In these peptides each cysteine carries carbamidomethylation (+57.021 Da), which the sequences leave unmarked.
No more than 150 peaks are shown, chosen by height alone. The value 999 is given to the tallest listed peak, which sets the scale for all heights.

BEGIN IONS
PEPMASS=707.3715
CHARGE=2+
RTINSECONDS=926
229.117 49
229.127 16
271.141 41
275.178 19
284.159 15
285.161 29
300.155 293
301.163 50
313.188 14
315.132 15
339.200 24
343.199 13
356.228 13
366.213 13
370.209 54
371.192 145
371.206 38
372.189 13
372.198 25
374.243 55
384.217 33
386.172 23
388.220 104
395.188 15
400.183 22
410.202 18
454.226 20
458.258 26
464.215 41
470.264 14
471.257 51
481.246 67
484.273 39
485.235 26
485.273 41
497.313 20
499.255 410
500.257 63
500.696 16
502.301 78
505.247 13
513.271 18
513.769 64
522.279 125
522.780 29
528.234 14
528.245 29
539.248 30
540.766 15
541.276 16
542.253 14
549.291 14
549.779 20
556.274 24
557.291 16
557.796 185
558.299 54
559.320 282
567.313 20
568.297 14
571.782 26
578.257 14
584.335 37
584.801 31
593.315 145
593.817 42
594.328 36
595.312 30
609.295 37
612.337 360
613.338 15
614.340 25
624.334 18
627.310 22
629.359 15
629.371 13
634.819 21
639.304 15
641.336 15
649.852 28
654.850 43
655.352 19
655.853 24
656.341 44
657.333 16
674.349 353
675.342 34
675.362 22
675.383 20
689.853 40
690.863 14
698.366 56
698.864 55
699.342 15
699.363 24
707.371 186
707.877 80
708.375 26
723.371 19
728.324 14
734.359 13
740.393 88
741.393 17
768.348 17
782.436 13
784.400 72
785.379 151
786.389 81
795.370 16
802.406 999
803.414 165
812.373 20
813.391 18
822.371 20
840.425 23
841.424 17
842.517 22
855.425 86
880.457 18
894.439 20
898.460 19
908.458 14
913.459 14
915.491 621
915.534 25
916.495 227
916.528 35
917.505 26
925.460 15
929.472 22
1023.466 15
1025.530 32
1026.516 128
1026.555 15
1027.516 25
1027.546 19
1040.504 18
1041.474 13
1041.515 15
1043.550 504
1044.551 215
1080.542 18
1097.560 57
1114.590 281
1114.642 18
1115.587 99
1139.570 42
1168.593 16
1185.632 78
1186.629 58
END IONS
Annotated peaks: 374.243 is y3 +VQK | 502.301 is y4 +Q | 559.320 is y5 +G | 674.349 is y6 +D | 802.406 is y7 +Q | 915.491 is y8 +I | 1043.550 is y9 +Q | 522.279 is y9²⁺ | 1114.590 is y10 +A | 557.796 is y10²⁺ | 1185.632 is y11 +A | 593.315 is y11²⁺ | 649.852 is y12²⁺ +L | 229.117 is b2 +DL | 300.155 is b3 +A | 371.192 is b4 +A | 499.255 is b5 +Q | 612.337 is b6 +I | 740.393 is b7 +Q | 855.425 is b8 +D | 1040.504 is b10 +GQ | 1139.570 is b11 +V | 356.228 is y3-H2O | 485.273 is y4-NH3 | 656.341 is y6-H2O | 784.400 is y7-H2O | 785.379 is y7-NH3 | 898.460 is y8-NH3 | 1025.530 is y9-H2O | 1026.516 is y9-NH3 | 513.271 is y9-H2O²⁺ | 513.769 is y9-NH3²⁺ | 1097.560 is y10-NH3 | 549.291 is y10-NH3²⁺ | 1168.593 is y11-NH3 | 584.801 is y11-NH3²⁺ | 641.336 is y12-NH3²⁺ | 481.246 is b5-H2O | 594.328 is b6-H2O | 595.312 is b6-NH3 | 723.371 is b7-NH3 | 894.439 is b9-H2O | 1023.466 is b10-NH3 | 343.199 is a4 | 471.257 is a5 | 698.366 is p-H2O²⁺ | 707.371 is p²⁺ | 271.141 is int. AAQ | 313.188 is int. AQI | 370.209 is int. QIQ | 400.183 is int. DGQV | 485.235 is int. QIQD | 372.198 is b4 M+1 | 500.257 is b5 M+1 | 522.780 is y9²⁺ M+1 | 558.299 is y10²⁺ M+1 | 593.817 is y11²⁺ M+1 | 613.338 is b6 M+1 | 698.864 is p-H2O²⁺ M+1 | 699.363 is p-H2O²⁺ M+2 | 707.877 is p²⁺ M+1 | 708.375 is p²⁺ M+2 | 741.393 is b7 M+1 | 786.389 is y7-NH3 M+1 | 803.414 is y7 M+1 | 916.495 is y8 M+1 | 917.505 is y8 M+2 | 1027.516 is y9-NH3 M+1 | 1041.515 is b10 M+1 | 1044.551 is y9 M+1 | 1115.587 is y10 M+1 | 1186.629 is y11 M+1
Proposed sequence: DLAAQIQDGQVQK
P(correct): 0.99
Mods: none
Calculated monoisotopic mass: 1412.7260 Da
Bond coverage: 11 of 12
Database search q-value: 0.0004
Protein: Cell wall protein PIR5 (BOH78_2721, A0A099P456)
Protein positions: 63-75
Measured neutral mass: 1412.728 Da

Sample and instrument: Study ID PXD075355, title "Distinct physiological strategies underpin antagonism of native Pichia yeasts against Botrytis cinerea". The study covers Pichia kudriavzevii and Pichia kluyveri. Experimental condition: material: cells from culture; treatment: mono-culture. Enzyme: trypsin. The peptides were measured on timsTOF Pro.